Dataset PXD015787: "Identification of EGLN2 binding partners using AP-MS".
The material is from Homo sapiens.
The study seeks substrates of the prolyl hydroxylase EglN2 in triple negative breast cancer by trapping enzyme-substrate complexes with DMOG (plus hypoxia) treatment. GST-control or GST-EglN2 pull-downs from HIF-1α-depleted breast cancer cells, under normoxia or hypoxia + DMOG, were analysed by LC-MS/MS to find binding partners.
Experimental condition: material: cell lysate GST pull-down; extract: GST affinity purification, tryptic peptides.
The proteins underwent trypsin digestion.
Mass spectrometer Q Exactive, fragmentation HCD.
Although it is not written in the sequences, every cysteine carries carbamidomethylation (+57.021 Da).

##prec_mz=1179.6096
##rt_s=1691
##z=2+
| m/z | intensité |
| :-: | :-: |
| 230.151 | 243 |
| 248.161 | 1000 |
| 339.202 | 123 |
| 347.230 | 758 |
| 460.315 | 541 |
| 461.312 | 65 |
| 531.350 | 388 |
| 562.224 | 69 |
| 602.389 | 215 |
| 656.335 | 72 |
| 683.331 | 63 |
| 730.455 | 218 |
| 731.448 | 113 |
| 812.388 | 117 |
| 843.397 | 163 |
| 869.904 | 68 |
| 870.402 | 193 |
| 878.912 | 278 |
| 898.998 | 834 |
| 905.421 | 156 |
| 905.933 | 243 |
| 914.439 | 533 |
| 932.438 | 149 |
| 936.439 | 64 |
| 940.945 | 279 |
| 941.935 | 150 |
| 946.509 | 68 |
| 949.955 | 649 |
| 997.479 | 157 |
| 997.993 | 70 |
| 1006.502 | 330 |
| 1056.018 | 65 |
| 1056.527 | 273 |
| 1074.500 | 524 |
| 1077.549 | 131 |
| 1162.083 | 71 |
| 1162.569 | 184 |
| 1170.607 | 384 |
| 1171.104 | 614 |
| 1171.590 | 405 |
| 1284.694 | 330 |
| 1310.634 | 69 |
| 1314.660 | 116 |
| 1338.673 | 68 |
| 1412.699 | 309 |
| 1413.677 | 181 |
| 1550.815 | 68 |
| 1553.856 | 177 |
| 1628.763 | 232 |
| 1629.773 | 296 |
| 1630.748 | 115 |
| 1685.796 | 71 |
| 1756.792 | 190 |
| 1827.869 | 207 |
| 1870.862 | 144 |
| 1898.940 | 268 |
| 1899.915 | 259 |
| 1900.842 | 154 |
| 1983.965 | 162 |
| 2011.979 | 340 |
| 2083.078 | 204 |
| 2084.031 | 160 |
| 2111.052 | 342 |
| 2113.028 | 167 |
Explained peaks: y2 at 248.161 | y18++ at 898.998 | y3 at 347.230 | b20++ at 949.955 | p-NH3++ at 1171.104 | y4 at 460.315 | b19++ at 914.439 | b11 at 1074.500 | y5 at 531.350 | p-H2O++ at 1170.607 | b22 at 2111.052 | b21 at 2011.979 | b21++ at 1006.502 | y13 at 1284.694 | b14 at 1412.699 | b16 isotope at 1629.773 | b20-H2O++ at 940.945 | b18++ at 878.912 | b19-NH3++ at 905.933 | y2-H2O at 230.151 | b16 at 1628.763 | y8 at 730.455 | y6 at 602.389 | b19 at 1827.869 | b18-NH3++ at 870.402 | b18 at 1756.792 | b17++ at 843.397 | b21-H2O++ at 997.479 | b19-H2O++ at 905.421 | y22++ at 1077.549 | int PLQ at 339.202 | b17 at 1685.796 | b21-NH3++ at 997.993 | b6 at 562.224 | y10 at 946.509 | b18-H2O++ at 869.904 | b22++ at 1056.018
ID: GFGGQDGGELRPLQSEGAAALVTK
P(correct): 90%
PTMs: none | Molecular formula: C101H164N30O35 | Theoretical neutral mass: 2357.1975 Da | Share of listed intensity explained: 74% | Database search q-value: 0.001 | Protein: Prolyl hydroxylase EGLN2 (EGLN2, Q96KS0) | Taxon: Homo sapiens | Precursor neutral mass: 2357.205 Da | Residues whose order the peaks leave open: G1-F2, G3-D6, G7-R11, P12-Q14, S15-E16, T23-K24